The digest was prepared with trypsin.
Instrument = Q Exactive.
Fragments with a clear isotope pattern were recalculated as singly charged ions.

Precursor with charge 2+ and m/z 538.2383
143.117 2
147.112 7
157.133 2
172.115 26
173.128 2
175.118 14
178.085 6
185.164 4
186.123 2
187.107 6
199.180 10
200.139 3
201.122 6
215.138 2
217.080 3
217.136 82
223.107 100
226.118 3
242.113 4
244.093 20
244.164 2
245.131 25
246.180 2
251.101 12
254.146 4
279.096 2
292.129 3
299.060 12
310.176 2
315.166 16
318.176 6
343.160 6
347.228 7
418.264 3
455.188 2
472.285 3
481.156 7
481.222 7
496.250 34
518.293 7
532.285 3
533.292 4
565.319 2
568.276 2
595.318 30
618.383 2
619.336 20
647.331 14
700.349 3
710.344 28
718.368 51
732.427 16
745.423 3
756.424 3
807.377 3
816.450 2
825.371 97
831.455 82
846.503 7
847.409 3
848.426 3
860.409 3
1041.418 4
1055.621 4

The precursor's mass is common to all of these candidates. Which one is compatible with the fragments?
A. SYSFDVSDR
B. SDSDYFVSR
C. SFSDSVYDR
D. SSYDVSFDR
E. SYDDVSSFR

Result: E, SYDDVSSFR.

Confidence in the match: very high, 99%
Assigned peaks:
  175.12 y1
  223.11 a2
  251.10 b2
  481.16 b4
  496.25 y4
  595.32 y5
  710.34 y6
  825.37 y7